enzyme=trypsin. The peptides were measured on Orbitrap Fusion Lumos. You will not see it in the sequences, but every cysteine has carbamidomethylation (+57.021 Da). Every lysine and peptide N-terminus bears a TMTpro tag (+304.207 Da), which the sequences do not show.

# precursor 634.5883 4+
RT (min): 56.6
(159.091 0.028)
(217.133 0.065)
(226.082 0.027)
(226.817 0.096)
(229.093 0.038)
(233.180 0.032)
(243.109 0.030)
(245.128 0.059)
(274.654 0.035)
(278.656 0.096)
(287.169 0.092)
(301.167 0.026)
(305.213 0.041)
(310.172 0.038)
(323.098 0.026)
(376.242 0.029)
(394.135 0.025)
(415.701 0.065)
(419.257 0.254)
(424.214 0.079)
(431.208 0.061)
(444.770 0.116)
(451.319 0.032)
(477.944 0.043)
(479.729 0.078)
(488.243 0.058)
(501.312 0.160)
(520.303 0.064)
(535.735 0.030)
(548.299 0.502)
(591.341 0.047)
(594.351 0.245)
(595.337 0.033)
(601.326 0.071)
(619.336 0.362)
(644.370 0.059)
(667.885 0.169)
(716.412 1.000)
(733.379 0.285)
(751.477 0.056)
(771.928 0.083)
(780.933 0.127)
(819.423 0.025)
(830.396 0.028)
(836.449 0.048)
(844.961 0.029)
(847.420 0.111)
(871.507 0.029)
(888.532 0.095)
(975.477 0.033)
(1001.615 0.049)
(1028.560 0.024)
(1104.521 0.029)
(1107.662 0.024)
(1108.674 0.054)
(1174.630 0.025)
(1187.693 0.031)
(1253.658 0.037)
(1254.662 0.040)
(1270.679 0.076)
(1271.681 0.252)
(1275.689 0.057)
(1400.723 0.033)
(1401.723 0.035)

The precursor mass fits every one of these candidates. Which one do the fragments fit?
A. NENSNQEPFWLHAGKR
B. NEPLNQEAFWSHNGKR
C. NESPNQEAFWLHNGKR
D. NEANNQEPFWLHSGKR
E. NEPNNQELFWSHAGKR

D, NEANNQEPFWLHSGKR.

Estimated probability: 0.99
Interpreted peaks: 716.412 [y9²⁺], 548.299 [b2], 619.336 [b3], 733.379 [b4], 419.257 [b1], 594.351 [y7²⁺], 667.885 [y8²⁺], 501.312 [y6²⁺], 780.933 [y10²⁺], 444.770 [y5²⁺], 847.420 [b5], 888.532 [y5], 771.928 [y10-H2O²⁺], 601.326 [b3-H2O], 217.133 [PF-CO internal], 520.303 [a2], 431.208 [PFW internal], 245.128 [PF internal], 751.477 [y4], 1001.615 [y6], 836.449 [y11-NH3²⁺], 591.341 [a3], 477.944 [y9³⁺], 305.213 [whole tag], 229.093 [NN internal], 975.477 [b6], 1187.693 [y7], 243.109 [NQ internal], 844.961 [y11²⁺], 1104.521 [b7], 871.507 [y5-NH3], 376.242 [y4²⁺], 159.091 [immonium W], 830.396 [b5-NH3], 819.423 [a5]